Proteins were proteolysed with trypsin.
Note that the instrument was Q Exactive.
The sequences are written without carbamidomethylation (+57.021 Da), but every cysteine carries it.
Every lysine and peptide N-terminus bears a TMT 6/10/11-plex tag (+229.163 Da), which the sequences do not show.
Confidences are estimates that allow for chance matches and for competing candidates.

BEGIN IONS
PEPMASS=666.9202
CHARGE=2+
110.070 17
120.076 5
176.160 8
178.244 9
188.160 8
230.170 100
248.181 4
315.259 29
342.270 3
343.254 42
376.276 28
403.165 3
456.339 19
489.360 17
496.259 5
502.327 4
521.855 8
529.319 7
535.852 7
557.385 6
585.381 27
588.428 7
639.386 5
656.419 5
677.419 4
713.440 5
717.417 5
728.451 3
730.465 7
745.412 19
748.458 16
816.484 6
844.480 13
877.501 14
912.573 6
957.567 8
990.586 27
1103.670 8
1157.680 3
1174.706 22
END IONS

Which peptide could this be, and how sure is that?
ILECVIK
Chance of being right: 99%
Also possible: nothing close

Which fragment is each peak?
230.170: intact tag | 315.259: a1 | 343.254: b1 | 376.276: y1 | 403.165: int. LEC | 456.339: b2 | 489.360: y2 | 557.385: a3 | 585.381: b3 | 588.428: y3 | 717.417: a4 | 745.412: b4 | 748.458: y4 | 816.484: a5 | 844.480: b5 | 877.501: y5 | 957.567: b6 | 990.586: y6

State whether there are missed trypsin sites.
None.

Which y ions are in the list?
y1, y2, y3, y4, y5 and y6.